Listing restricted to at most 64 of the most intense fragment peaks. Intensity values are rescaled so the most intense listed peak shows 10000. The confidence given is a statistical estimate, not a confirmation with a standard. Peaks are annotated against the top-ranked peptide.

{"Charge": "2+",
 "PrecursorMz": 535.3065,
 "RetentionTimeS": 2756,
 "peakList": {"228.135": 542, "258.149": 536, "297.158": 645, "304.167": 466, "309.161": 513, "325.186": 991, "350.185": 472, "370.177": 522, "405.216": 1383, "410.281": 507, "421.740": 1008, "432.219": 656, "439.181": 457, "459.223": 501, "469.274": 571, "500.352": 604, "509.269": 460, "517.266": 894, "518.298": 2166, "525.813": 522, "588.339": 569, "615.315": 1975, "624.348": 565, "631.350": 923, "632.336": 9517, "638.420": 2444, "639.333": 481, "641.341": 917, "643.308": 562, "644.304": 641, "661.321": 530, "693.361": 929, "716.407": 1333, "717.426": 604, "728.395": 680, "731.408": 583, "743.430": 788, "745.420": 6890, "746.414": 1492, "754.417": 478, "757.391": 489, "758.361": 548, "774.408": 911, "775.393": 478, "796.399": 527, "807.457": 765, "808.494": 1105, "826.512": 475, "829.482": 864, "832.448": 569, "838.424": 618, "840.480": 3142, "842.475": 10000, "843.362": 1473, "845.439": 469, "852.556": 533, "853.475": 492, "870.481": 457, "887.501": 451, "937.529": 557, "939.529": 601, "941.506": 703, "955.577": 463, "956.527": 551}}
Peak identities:
  304.167 y2 +ER
  405.216 y3 +T
  518.298 y4 +L
  632.336 y5 +N
  745.420 y6 +I
  842.475 y7 +P
  421.740 y7++
  956.527 y8 +N
  228.135 b2 +LN
  325.186 b3 +P
  615.315 y5-NH3
  728.395 y6-NH3
Leading candidate: LNPINLTER - secure, 99%
Chemical formula: C46H80N14O15
Calculated monoisotopic mass: 1068.5928 Da
Matched intensity: 49%
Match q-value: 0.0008
Protein match: RNA 3'-terminal phosphate cyclase (RTCA, O00442)
Position in protein: 178-186
Cleavage: one end was not made by the enzyme
Order taken from the database: E8-R9

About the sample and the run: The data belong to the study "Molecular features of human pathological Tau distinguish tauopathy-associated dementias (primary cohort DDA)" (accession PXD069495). In terms of species, the sample is from Homo sapiens. Sample conditions: material: cerebral cortex; clinical group: Alzheimer disease; extract: sarkosyl-insoluble fraction. Digestion was done with trypsin. Analysis was carried out on timsTOF Pro.